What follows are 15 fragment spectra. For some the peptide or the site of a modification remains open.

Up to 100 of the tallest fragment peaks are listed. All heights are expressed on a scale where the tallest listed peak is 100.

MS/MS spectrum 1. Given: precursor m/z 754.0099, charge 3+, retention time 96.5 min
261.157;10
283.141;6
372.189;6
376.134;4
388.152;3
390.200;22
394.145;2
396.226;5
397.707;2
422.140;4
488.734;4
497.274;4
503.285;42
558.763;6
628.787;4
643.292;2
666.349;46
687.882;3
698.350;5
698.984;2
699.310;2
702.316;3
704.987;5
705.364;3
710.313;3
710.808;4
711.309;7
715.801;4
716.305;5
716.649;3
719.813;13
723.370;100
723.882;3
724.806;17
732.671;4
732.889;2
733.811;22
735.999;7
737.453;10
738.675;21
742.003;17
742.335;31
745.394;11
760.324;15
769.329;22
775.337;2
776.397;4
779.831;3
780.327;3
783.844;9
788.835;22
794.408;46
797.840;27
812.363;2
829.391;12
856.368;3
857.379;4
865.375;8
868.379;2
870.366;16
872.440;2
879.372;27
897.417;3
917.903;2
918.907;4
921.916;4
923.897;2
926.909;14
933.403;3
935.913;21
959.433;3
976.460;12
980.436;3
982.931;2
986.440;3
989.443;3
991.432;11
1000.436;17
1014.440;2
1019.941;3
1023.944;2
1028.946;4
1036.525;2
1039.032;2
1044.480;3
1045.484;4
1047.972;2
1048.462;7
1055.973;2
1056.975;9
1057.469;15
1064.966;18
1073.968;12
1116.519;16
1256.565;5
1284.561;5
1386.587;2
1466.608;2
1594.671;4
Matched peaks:
b2	261.157
b3-H2O	372.189
b3	390.200
b12++	702.316
y18+++	704.987
y6	710.313
y12++	716.305
b7-NH3	812.363
b7	829.391
y7	857.379
y16-H2O++	926.909
b16++	933.403
y16++	935.913
y17-H2O++	991.432
y17++	1000.436
y18-H2O++	1047.972
y18-NH3++	1048.462
y18++	1056.975
y18++ M+1	1057.469
b12-NH3	1386.587
Possible identities:
  FLEQSHSSMERAFEADYGR (prob. 55%)

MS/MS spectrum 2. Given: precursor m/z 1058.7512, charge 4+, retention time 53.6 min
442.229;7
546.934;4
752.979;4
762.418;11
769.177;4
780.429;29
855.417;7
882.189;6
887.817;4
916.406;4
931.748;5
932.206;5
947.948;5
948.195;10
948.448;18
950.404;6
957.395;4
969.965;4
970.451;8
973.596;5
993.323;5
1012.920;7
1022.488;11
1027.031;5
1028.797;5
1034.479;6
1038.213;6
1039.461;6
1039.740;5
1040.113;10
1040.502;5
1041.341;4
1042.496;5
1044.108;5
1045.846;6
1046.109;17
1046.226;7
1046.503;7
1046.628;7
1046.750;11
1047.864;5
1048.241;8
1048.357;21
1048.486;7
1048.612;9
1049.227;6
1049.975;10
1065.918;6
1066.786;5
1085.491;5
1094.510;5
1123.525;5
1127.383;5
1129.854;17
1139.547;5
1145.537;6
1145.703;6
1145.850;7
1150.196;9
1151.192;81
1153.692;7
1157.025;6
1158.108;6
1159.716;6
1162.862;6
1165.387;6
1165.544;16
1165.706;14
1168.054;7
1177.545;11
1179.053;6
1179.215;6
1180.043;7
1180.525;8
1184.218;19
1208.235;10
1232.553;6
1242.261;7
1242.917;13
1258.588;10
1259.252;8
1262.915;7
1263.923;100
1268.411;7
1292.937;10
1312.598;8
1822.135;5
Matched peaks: none made
Possible identities: not identified

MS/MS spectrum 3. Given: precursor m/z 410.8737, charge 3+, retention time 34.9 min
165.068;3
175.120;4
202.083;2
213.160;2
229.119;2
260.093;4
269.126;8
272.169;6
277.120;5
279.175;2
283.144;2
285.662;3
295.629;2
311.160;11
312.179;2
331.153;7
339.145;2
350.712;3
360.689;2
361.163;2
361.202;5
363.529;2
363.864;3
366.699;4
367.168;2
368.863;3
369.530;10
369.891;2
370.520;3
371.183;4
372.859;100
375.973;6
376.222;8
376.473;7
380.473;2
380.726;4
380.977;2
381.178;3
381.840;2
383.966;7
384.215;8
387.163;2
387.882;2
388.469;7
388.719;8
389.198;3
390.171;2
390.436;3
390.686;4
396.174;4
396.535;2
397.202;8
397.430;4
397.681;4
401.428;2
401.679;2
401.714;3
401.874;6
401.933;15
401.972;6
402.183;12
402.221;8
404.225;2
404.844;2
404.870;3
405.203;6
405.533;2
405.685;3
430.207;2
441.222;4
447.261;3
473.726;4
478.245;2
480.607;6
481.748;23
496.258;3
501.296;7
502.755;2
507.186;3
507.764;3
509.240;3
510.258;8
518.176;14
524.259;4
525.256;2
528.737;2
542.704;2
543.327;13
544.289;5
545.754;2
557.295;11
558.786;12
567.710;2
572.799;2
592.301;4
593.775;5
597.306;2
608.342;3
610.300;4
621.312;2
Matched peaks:
y1	175.120
b4	269.126
y5++	311.160
y2	312.179
y10+++	372.859
precursor-H2O+++	404.870
y8++	481.748
y9++	510.258
y4	524.259
y10++	558.786
b7	610.300
y5	621.312
Possible identities:
  GGPGPPFPPDHR (prob. 75%)

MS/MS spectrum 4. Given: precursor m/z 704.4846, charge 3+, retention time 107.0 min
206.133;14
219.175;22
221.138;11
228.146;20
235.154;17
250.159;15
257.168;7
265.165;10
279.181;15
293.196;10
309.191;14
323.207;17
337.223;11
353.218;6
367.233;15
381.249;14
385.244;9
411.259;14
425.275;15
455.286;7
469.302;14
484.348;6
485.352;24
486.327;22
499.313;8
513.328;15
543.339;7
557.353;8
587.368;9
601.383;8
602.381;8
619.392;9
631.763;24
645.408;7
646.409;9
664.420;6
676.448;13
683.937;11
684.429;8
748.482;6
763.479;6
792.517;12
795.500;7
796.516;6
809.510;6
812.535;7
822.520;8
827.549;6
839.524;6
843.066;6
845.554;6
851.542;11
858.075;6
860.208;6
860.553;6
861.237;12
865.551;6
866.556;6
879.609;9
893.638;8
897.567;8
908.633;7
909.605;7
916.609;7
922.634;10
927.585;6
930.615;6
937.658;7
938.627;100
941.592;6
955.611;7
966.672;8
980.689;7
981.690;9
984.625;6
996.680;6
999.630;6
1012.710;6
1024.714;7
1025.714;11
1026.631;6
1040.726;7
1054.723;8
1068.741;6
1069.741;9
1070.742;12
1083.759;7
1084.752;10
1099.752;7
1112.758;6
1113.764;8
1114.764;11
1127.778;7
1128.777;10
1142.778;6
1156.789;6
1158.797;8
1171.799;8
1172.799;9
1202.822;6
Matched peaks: none made
Possible identities: unknown

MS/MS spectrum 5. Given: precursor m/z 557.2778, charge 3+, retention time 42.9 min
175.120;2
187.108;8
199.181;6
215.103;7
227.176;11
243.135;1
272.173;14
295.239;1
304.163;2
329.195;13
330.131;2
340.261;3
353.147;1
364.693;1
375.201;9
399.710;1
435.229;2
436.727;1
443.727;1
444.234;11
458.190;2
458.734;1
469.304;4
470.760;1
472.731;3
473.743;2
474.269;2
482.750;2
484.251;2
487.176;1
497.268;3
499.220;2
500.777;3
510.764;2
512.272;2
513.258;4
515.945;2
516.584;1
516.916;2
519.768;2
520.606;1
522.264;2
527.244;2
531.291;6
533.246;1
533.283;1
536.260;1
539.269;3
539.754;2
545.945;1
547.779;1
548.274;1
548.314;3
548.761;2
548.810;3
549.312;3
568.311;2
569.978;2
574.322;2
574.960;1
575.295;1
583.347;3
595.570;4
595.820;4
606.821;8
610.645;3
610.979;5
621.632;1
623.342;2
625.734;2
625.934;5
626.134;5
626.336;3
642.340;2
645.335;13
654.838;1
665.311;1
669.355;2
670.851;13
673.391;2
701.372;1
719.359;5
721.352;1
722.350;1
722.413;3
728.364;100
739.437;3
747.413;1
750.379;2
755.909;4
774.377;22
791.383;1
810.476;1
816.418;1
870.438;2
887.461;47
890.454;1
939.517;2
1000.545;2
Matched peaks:
a2	187.108
b2	215.103
b3	330.131
b5	458.190
b9++	499.220
b10-H2O++	539.754
b10++	548.761
y5	574.322
y10++	606.821
y11++	642.340
y12++	670.851
y6	673.391
y13-H2O++	719.359
y13++	728.364
Possible identities:
  DVDGAYM(+15.99)TKVDLQAK (prob. 75%)

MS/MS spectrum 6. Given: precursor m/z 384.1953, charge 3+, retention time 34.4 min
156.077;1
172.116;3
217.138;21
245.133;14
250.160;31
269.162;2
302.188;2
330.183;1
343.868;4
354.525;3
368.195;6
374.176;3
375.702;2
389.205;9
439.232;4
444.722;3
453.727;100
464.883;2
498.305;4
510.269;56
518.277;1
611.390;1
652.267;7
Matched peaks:
a2	217.138
b2	245.133
y4++	250.160
b3	374.176
y6++	389.205
y7-H2O++	444.722
y7++	453.727
y8++	510.269
b5	652.267
Possible identities:
  MLEYDPARR (prob. 90%)
Theoretical neutral mass: 1149.5601 Da | Precursor mass error: +3.5 ppm | Bond coverage: 4 of 8 | Stretches of unproven order: Y4-D5, P6-R9

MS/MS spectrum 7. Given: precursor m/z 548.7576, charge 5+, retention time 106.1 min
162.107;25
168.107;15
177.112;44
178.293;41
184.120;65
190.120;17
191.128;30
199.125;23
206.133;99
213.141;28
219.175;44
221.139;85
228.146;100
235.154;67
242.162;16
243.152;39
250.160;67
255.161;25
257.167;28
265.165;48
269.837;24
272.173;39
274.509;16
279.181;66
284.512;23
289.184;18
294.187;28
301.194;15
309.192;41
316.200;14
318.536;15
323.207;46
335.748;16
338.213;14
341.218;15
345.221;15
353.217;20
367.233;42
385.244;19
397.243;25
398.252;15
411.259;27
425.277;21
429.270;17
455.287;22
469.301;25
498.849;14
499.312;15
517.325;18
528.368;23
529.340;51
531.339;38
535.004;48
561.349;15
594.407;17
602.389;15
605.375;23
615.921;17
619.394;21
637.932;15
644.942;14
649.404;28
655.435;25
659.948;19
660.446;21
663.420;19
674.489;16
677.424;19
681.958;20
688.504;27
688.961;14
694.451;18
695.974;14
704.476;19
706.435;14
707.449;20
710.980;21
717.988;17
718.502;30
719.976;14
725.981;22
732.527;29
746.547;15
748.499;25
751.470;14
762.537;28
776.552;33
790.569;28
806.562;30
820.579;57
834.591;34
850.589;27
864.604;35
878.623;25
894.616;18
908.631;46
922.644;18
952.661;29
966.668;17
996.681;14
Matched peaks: none made
Possible identities: unassigned

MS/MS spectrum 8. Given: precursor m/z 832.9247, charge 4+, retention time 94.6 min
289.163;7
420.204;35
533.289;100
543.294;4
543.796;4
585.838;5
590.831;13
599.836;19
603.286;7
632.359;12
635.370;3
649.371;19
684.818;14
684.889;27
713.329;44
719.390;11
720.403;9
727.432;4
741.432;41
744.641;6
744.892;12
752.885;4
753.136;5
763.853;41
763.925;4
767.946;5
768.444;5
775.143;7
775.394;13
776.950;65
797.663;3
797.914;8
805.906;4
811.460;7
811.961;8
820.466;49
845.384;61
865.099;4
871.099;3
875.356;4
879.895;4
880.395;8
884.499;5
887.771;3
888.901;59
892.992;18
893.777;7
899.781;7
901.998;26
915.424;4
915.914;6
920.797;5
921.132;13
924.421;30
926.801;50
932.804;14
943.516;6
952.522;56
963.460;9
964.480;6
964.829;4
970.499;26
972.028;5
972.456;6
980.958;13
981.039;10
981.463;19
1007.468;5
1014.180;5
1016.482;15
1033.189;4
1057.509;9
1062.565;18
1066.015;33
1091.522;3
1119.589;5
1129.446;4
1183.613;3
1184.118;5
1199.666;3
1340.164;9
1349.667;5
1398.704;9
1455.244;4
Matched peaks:
y2	289.163
y3	420.204
y4	533.289
b10++	543.294
b10++ M+1	543.796
b11-H2O++	590.831
b11++	599.836
y10++	603.286
y5	632.359
b12++	649.371
y11++	684.818
b13++	684.889
y12++	713.329
y6	719.390
b14++	741.432
y13++	763.853
b15-H2O++	767.946
b15-NH3++	768.444
b15++	776.950
b16-H2O++	811.460
b16-H2O++ M+1	811.961
b16++	820.466
y14++	845.384
y15-H2O++	879.895
y15-NH3++	880.395
b8	884.499
y15++	888.901
b17-H2O++	892.992
b17++	901.998
y16-NH3++	915.914
y16++	924.421
b18-H2O++	943.516
b18++	952.522
y8	963.460
b19-H2O++	972.028
y17-NH3++	972.456
y17++	980.958
b19++	981.039
y17++ M+1	981.463
y18-H2O++	1007.468
y18++	1016.482
y19-NH3++	1057.509
b20++	1062.565
y19++	1066.015
y9	1091.522
b21++	1119.589
b22++	1183.613
b22++ M+1	1184.118
b25-H2O++	1340.164
b26++	1398.704
b27++	1455.244
Possible identities:
  FRELPAGINSIVAIASYTGYNQEDSVIMNR (prob. 99%)
Theoretical neutral mass: 3327.6558 Da | Precursor mass error: +4.2 ppm | Bond coverage: 19 of 29 | Stretches of unproven order: F1-I8, N9-S10, E23-D24, N29-R30

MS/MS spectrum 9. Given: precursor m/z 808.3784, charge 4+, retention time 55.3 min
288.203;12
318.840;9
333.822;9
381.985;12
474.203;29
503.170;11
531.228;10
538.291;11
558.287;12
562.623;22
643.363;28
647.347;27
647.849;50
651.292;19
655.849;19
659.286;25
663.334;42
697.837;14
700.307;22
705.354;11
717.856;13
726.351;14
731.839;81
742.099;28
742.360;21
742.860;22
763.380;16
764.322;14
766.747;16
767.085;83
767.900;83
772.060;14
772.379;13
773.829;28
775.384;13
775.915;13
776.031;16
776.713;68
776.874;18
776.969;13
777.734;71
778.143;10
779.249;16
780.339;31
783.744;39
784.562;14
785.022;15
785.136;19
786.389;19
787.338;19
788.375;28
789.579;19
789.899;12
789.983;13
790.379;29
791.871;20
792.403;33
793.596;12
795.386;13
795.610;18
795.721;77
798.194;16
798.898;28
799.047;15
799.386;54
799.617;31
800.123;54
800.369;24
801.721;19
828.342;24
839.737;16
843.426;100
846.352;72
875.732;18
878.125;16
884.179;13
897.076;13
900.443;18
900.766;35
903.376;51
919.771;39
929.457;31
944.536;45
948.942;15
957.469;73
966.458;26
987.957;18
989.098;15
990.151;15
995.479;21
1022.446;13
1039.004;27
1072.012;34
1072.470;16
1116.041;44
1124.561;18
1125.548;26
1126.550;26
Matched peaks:
b4	474.203
b5	531.228
y16+++	562.623
y23+++	776.713
y7	780.339
y15-NH3++	786.389
y24+++	795.721
b8-H2O	828.342
y16++	843.426
b8	846.352
y17++	900.443
y27+++	900.766
b9	903.376
y28+++	919.771
y19++	957.469
y20++	1039.004
y22++	1116.041
b23++	1126.550
Possible identities:
  M(+15.99)TPQGPSMGPPGYGGNPSVRPGLAQSGMDQSR (prob. 85%)
Theoretical neutral mass: 3229.4703 Da | Precursor mass error: +4.4 ppm | Bond coverage: 11 of 31 | Stretches of unproven order: M1-Q4, P6-M8, P11-G12, P17-L23, A24-Q25, S26-R32

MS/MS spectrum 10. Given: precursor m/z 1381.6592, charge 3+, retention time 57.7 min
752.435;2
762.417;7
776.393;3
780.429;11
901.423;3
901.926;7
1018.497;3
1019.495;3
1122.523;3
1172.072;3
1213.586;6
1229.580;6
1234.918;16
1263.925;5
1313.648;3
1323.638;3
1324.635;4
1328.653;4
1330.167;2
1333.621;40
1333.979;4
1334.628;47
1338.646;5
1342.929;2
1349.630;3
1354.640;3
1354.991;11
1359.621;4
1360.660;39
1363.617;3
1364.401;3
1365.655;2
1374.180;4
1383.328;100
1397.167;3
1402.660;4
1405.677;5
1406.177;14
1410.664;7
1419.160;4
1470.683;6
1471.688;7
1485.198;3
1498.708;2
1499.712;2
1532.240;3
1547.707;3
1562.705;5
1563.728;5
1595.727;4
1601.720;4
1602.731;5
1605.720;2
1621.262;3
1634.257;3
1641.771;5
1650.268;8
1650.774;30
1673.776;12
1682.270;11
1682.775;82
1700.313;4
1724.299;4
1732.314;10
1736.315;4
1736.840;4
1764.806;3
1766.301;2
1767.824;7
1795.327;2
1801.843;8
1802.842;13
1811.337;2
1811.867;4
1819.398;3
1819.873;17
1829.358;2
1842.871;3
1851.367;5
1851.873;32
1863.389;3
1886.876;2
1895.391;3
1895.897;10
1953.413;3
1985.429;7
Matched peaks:
a9	752.435
b9-H2O	762.417
y7	776.393
b9	780.429
y16++	901.423
y16++ M+1	901.926
y9	1018.497
y9 M+1	1019.495
b14	1323.638
b14 M+1	1324.635
y12	1333.621
y12 M+1	1334.628
b28-NH3++	1397.167
b28++	1405.677
b28++ M+1	1406.177
y26++	1410.664
y13	1470.683
y13 M+1	1471.688
y14	1601.720
y14 M+1	1602.731
y31-CH4SO++	1650.268
y31-CH4SO++ M+1	1650.774
y31-NH3++	1673.776
y31++	1682.270
y16	1801.843
y34++	1802.842
y35-NH3++	1842.871
y35++	1851.367
b37++	1863.389
Possible identities:
  SGPLSPAAVPGNQM(+15.99)PPRPPSGQSDSIMHPSMNQSSIAQDR (prob. 90%)
Theoretical neutral mass: 4141.9368 Da | Precursor mass error: +4.6 ppm | Bond coverage: 11 of 39 | Stretches of unproven order: S1-S5, A7-V9, P10-M14, P15-D24, S25-I26, P29-M31, N32-Q33, S34-A37, Q38-R40

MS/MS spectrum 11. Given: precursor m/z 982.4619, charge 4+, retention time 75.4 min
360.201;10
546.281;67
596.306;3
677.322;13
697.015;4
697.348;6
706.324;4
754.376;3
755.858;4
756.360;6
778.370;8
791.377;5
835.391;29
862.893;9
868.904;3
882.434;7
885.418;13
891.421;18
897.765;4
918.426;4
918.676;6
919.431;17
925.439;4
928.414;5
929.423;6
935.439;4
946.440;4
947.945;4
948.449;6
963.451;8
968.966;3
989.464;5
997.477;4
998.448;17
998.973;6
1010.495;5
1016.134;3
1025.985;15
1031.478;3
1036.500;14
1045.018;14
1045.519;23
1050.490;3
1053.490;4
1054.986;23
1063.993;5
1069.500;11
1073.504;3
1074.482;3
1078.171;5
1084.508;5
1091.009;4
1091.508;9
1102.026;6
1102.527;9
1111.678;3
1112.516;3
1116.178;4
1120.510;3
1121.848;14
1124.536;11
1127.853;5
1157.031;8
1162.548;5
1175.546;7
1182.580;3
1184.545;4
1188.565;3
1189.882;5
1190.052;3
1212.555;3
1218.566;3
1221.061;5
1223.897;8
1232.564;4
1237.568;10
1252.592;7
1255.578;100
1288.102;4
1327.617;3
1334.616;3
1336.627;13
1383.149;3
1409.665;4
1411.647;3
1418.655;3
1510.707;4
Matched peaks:
y3	360.201
y4	546.281
b7	596.306
y5	677.322
b9	754.376
y6	778.370
y7	835.391
b10	882.434
y8	963.451
b11	1010.495
y20++	1036.500
y9-H2O	1073.504
y9-NH3	1074.482
y9	1091.508
y21++	1102.026
y21++ M+1	1102.527
b12	1124.536
y10	1162.548
y22++	1175.546
b13-H2O	1237.568
b13	1255.578
y24++	1288.102
y25-H2O++	1327.617
b14-H2O	1334.616
y25++	1336.627
Possible identities:
  VSAPPGSSAQQNMPPQM(+15.99)MGGPIQASAEVAQQGTMWQGR (prob. 85%)
Theoretical neutral mass: 3925.7968 Da | Precursor mass error: +5.5 ppm | Bond coverage: 18 of 37 | Stretches of unproven order: V1-S7, S8-A9, P15-Q16, G19-V28, Q36-R38

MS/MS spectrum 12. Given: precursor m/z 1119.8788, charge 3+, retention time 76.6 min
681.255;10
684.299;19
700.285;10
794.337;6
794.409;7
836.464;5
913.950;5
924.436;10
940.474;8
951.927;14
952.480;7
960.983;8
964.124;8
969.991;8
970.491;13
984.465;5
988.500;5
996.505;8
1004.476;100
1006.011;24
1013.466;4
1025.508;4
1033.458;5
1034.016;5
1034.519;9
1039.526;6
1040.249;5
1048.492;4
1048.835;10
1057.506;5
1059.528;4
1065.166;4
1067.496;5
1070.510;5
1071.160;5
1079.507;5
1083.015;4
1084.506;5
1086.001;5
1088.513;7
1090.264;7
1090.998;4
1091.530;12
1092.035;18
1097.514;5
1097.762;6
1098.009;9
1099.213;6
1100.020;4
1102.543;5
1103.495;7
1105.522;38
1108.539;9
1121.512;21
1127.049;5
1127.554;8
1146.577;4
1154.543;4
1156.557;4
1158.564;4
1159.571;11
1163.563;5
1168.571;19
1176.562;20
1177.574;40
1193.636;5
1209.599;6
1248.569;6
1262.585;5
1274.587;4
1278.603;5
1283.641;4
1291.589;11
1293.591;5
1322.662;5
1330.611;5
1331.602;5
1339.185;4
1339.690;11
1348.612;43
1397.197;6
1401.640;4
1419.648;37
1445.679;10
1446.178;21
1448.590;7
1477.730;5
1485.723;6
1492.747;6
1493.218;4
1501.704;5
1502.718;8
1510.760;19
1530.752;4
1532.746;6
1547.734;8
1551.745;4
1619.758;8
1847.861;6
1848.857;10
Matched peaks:
y5	681.255
y6	794.337
b8	836.464
y17++	924.436
y8-CH4SO	940.474
b18-H2O++	960.983
b18++	969.991
b18++ M+1	970.491
b19-H2O++	996.505
y8	1004.476
b20-NH3++	1025.508
b20++	1034.016
b20++ M+1	1034.519
y29+++	1048.492
y29+++ M+1	1048.835
b21-NH3++	1083.015
b21++	1091.530
b21++ M+1	1092.035
y9	1105.522
b22++	1127.049
b22++ M+1	1127.554
b23-H2O++	1168.571
y10	1176.562
b23++	1177.574
b11	1193.636
y11	1291.589
y12-H2O	1330.611
b26++	1339.185
b26++ M+1	1339.690
y12	1348.612
y13-H2O	1401.640
y13	1419.648
y27++	1445.679
y27++ M+1	1446.178
b14-H2O	1492.747
b14	1510.760
y14	1532.746
y15	1619.758
y17	1847.861
y17 M+1	1848.857
Possible identities:
  LTPRPSPSPM(+15.99)IESTPMSIAGDATPLLDEM(+15.99)DR (prob. 99%)
Theoretical neutral mass: 3356.5938 Da | Precursor mass error: +6.2 ppm | Bond coverage: 15 of 30 | Stretches of unproven order: L1-T2, P3-R4, P5-S8, P9-I11, E12-T14, P15-M16, P24-L25, D27-R31

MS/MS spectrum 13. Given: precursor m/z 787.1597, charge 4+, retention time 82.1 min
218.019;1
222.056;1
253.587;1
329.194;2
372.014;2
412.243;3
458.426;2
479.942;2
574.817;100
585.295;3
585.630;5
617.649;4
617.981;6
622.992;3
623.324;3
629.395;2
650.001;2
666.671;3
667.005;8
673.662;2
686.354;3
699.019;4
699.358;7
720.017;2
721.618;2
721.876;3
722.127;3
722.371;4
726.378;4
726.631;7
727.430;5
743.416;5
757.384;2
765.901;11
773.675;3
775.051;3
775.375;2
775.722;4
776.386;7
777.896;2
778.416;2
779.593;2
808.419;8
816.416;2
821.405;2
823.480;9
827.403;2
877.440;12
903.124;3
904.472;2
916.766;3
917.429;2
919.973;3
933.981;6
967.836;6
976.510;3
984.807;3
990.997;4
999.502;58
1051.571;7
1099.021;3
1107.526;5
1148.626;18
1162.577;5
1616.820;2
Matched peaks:
y3	329.194
y8++	412.243
y11++	574.817
y15-NH3++	757.384
y15++	765.901
b17++	808.419
y8	823.480
b20++	933.981
y30+++	967.836
b21-NH3++	990.997
b21++	999.502
y10	1051.571
y11	1148.626
Possible identities:
  MIPAVAANIHPTGSGPTPPGMPPMPGNILGPR (prob. 90%)
Theoretical neutral mass: 3144.6035 Da | Precursor mass error: +2.0 ppm | Bond coverage: 7 of 31 | Stretches of unproven order: M1-I2, P3-T17, P18-G20, P23-M24, P25-L29, G30-R32

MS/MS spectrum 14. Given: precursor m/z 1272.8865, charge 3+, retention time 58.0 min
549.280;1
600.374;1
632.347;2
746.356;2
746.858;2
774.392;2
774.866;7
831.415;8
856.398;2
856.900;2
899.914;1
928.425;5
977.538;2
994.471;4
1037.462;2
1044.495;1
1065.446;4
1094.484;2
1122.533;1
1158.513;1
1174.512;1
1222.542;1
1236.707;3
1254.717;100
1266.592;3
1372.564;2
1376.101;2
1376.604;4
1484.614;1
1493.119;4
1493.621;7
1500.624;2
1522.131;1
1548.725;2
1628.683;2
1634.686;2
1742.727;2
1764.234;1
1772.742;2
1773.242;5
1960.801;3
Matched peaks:
y5	549.280
y14++	746.356
y14++ M+1	746.858
y7	774.392
y15++	774.866
y8	831.415
y16++	856.398
y16++ M+1	856.900
y17++	899.914
y18++	928.425
y9	994.471
y20++	1037.462
y21++	1094.484
y10	1122.533
y22++	1158.513
y23++	1222.542
y12	1266.592
y26++	1376.101
y26++ M+1	1376.604
b29++	1493.621
b30++	1522.131
y15	1548.725
b32++	1634.686
b35-H2O++	1764.234
b35++	1773.242
Possible identities:
  QPSGGQMHSGVGSYQQNSMGSYGPQGSQYGPQGGYPR (prob. 90%)
Theoretical neutral mass: 3815.6441 Da | Precursor mass error: -1.7 ppm | Bond coverage: 17 of 36 | Stretches of unproven order: Q1-V11, G12-Y14, S18-M19, P24-Q25, G26-S27, P31-Q32, G33-Y35, P36-R37

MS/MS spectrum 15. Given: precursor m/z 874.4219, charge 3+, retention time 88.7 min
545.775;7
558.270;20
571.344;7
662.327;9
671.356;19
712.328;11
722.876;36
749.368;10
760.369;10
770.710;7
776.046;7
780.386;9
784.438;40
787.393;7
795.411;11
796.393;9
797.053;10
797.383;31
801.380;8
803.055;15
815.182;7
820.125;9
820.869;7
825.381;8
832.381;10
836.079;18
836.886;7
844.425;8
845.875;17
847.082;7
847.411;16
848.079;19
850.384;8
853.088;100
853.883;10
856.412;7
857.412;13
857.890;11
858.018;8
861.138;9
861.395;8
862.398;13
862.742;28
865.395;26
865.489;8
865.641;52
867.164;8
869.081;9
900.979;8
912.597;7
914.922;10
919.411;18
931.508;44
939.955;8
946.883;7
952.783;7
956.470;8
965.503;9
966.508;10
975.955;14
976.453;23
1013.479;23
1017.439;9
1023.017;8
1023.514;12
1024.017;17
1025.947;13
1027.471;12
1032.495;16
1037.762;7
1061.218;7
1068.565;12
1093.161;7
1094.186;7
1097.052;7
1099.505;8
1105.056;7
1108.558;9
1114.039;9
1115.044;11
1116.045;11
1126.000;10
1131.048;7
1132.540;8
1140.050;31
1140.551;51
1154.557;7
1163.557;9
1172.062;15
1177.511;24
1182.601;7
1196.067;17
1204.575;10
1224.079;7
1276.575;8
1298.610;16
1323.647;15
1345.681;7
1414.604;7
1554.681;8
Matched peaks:
y4	558.270
y5	671.356
y11++	722.876
y18+++	760.369
y12++	780.386
y6	784.438
y19+++	803.055
y20+++	836.079
b14++	845.875
precursor-CH4SO+++	853.088
y14++	900.979
b15++	919.411
y7	931.508
y15++	965.503
b16++	975.955
b16++ M+1	976.453
y16++	1023.017
y16++ M+1	1023.514
y16++ M+2	1024.017
b17++	1032.495
y8	1068.565
b18++	1114.039
y18-H2O++	1131.048
y18++	1140.050
y18++ M+1	1140.551
b10	1177.511
y9	1182.601
b20++	1224.079
b11	1276.575
y10	1345.681
Possible identities:
  DVQSM(+15.99)DELKDVYNHFLLYYGR (prob. 99%)
Theoretical neutral mass: 2620.2268 Da | Precursor mass error: +6.5 ppm | Bond coverage: 17 of 20 | Stretches of unproven order: S4-M5, L8-K9, Y19-G20

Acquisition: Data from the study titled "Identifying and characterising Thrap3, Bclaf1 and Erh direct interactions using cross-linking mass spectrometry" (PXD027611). Organism(s): Mus musculus. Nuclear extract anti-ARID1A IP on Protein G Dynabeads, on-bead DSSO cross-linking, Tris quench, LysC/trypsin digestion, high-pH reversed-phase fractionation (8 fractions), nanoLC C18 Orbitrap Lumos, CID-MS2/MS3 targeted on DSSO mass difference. Experimental condition: strain: mouse embryonic stem cells; material: nuclear extract; treatment: DSSO cross-linking; extract: anti-ARID1A immunoprecipitation, high-pH reversed-phase fractionated. Proteins were subjected to digestion with trypsin. Fragmentation: CID; instrument: Orbitrap Fusion Lumos.